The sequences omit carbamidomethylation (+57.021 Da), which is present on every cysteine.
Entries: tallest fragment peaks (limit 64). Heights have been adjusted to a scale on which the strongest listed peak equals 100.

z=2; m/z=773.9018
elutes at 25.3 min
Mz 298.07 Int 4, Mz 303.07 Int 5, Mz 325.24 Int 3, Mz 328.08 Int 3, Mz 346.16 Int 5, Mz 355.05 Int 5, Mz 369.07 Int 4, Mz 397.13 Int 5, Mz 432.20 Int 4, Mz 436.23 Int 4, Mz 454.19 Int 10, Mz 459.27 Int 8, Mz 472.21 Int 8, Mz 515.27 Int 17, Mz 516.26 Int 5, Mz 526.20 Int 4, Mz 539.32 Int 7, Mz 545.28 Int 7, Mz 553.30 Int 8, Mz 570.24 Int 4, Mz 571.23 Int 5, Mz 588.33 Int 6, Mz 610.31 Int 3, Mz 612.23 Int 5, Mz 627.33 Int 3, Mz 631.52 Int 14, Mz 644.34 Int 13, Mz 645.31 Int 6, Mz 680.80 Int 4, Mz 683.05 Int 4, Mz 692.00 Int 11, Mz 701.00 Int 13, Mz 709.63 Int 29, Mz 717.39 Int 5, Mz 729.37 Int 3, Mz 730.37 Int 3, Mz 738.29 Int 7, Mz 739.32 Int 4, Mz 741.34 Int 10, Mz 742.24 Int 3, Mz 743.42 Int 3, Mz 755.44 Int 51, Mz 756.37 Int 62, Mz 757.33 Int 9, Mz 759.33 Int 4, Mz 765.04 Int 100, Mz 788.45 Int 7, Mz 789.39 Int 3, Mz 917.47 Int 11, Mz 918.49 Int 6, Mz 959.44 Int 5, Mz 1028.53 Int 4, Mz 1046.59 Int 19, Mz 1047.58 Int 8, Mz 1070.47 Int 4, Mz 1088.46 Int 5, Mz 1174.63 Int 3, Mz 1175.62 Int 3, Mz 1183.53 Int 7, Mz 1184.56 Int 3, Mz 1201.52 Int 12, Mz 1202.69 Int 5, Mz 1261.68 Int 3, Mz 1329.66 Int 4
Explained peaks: 346.16 = y(3); 459.27 = y(4); 588.33 = y(5); 717.39 = y(6); 788.45 = y(7); 917.47 = y(8); 1046.59 = y(9); 1174.63 = y(10); 1261.68 = y(11); 631.52 = y(11)^2; 709.63 = y(13)^2; 759.33 = b(7); 959.44 = b(9); 1088.46 = b(10); 1201.52 = b(11); 1329.66 = b(12); 571.23 = y(5)-17; 1028.53 = y(9)-18; 355.05 = b(4)-18; 612.23 = b(6)-18; 741.34 = b(7)-18; 1070.47 = b(10)-18; 1183.53 = b(11)-18; 692.00 = b(13)-18^2; 515.27 = y(9)-18^2 or y(9)-17^2; 765.04 = precursor-18^2; 789.39 = y(7)+i; 918.49 = y(8)+i; 1047.58 = y(9)+i; 1202.69 = b(11)+i
Hits: {"EGVSKEEAEEIKAK": "99%"}
PTMs: none
Precursor error: +0.3 ppm
Bond coverage: 11 of 13
Protein: Large ribosomal subunit protein bL12 (rplL, A0A7W0C046)
Position in protein: 98-111
Taxon: Thermaerobacillus caldiproteolyticus
Observed mass: 1545.789 Da

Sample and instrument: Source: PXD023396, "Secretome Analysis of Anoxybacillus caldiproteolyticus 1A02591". The sample analysed here came from Thermaerobacillus caldiproteolyticus. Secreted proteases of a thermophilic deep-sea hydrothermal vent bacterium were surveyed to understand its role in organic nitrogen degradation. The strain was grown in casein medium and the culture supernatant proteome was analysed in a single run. Culture supernatant after 12 h at 55°C in casein medium; proteins precipitated with TCA/acetone, denatured in guanidine-HCl, reduced, alkylated, trypsin digested, ZipTip C18 desalted; LC-MS/MS on LTQ Orbitrap Elite. Conditions of this sample: strain: 1A02591; material: culture supernatant (secretome); medium: casein medium (0.3% casein, 0.2% yeast extract, artificial seawater, pH 7.5); time: 12 h growth at 55°C; extract: TCA/acetone precipitated proteins, trypsin digest; genome: JAEILW000000000. Protease used: trypsin. Acquisition: CID on LTQ Orbitrap Elite. Low-resolution MS/MS; allow 0.5 m/z on fragment masses.